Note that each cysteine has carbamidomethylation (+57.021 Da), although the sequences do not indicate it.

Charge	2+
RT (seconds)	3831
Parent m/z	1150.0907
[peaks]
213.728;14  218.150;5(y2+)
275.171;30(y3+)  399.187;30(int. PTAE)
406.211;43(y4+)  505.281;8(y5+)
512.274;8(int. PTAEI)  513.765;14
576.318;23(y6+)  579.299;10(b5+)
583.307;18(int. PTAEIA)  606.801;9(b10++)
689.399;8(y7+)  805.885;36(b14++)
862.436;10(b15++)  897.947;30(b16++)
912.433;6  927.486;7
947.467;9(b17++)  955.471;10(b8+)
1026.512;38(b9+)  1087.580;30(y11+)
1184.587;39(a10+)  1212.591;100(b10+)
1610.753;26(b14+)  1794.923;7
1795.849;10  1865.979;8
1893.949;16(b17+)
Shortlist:
#1 HIRGDVNYAWPTAEIAVMGAK, probability 0.99
Intensity explained: 89%
Cleavages seen: 10 of 20
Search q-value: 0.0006
Observed mass: 2298.167 Da

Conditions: Derived from Hyphomicrobium sp. MC8b. Experimental condition: strain: MC8b; material: cells; medium: mineral minimal medium; time: exponential phase; genome: PRJEB40967. The peptides come from proteins digested with trypsin. Instrument for these spectra: Q Exactive HF.